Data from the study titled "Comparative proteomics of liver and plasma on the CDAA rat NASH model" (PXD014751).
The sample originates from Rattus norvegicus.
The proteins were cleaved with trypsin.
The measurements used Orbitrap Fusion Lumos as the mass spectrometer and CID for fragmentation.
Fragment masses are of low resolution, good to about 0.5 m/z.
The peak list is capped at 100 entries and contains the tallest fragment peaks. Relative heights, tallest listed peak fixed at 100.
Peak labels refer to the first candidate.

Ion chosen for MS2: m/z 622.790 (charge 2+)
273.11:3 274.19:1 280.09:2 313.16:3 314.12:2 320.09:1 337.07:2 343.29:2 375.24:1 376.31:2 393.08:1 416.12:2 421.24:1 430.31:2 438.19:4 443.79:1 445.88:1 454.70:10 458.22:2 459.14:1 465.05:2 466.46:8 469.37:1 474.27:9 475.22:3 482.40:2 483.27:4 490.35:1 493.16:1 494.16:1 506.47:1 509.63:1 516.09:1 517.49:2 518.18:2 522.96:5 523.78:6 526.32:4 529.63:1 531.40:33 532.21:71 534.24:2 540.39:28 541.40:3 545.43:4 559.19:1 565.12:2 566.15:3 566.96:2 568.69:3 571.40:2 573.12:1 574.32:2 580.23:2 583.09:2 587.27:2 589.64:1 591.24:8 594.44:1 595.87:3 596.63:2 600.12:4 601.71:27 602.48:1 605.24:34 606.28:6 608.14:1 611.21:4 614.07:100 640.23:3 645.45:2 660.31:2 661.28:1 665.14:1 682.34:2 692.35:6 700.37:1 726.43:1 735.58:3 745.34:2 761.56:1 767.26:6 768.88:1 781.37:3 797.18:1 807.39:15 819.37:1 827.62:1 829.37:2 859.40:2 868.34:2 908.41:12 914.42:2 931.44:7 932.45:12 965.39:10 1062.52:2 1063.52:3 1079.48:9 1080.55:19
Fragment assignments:
mz,ion
614.07,precursor-H2O^2
605.24,b(3)
807.39,b(5)
908.41,b(6)
965.39,b(7)
1079.48,b(8)
606.28,b(3) M+1
692.35,b(4)
438.19,y(4)
640.23,y(6)
337.07,y(3)
280.09,y(2)
430.31,a(2)
587.27,b(3)-H2O
Best candidate: (+229.16)-NNFSDTGNF - very high, 99%
Mods: a TMT 6/10/11-plex tag on the N-terminus; Elemental formula: C51[13C]4H78N13[15N]O19; Intensity explained: 35%; Bond coverage: 6 of 8; Source protein: Large ribosomal subunit protein uL5 (Rpl11, P62914); Location: 97-105; Species: Rattus norvegicus; Cleavage: one end was not made by the enzyme; Stretches of unproven order: N1-F3